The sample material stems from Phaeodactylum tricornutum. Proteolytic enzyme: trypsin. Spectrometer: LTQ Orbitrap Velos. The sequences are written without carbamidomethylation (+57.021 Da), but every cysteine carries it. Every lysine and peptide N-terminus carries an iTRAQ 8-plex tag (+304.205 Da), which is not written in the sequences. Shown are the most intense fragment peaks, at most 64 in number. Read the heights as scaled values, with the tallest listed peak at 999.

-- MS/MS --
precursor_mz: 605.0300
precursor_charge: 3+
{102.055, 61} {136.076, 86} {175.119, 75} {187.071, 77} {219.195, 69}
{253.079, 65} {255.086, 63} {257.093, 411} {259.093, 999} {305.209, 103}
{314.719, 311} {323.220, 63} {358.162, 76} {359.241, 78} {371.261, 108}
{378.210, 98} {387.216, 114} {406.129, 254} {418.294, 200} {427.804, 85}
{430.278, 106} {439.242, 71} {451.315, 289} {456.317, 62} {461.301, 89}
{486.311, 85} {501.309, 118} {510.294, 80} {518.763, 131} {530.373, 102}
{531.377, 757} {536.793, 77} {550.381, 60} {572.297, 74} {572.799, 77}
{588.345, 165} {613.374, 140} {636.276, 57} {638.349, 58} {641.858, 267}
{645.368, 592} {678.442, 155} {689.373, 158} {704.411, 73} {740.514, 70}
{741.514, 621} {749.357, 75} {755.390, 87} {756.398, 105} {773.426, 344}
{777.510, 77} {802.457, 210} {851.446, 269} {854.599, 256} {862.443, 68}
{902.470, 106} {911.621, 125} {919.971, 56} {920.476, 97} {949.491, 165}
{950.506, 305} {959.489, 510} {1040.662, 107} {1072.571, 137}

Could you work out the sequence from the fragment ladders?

From precursor m/z 605.0300 and charge 3+, the neutral mass comes to 1812.068 Da.

Here is the y series, read from the C-terminus and starting from water plus a proton (19.018):
y1 175.119: +156.101 = R
y3 359.241: +184.122 = a gap, perhaps A + L/I
y4 430.278: +71.037 = A
y5 501.309: +71.031 = A
y6 588.345: +87.036 = S
y7 645.368: +57.023 = G
y8 773.426: +128.058 = Q
y9 902.470: +129.044 = E
y10 959.489: +57.019 = G
y11 1072.571: +113.082 = L/I
Difference between MH+ and the last y ion: 740.50 = a stretch of undetermined residues

We read the b series from the N-terminus, starting from a proton (1.007):
b1 418.294: +417.287 = L/I with the terminal +304.21
b2 531.377: +113.083 = L/I
b4 741.514: +210.137 = a gap, perhaps L/I + P
b5 854.599: +113.085 = L/I
b6 911.621: +57.022 = G
b7 1040.662: +129.041 = E

Reading, N- to C-terminus: LL<gap 210.137>LGEQGSAA<gap 184.122>R (unresolved stretches are given as masses). Mass does not tell L from I, so L stands for either.

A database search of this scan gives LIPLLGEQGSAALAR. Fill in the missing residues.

PL accounts for the 210.137 gap (calc. 210.137).
LA accounts for the 184.122 gap (calc. 184.121).
The peptide's calculated mass is 1812.078 Da.

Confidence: 0.99
Fragment annotation:
102.055 → imm(E)
175.119 → y1
187.071 → internal-GE
359.241 → y3
378.210 → y8-H2O^2
387.216 → y8^2
418.294 → b1
430.278 → y4
501.309 → y5
510.294 → internal-PLLGE
531.377 → b2
536.793 → y11^2
588.345 → y6
638.349 → internal-PLLGEQ
641.858 → y13^2
645.368 → y7
741.514 → b4
756.398 → y8-NH3
773.426 → y8
854.599 → b5
902.470 → y9
911.621 → b6
959.489 → y10
1040.662 → b7
1072.571 → y11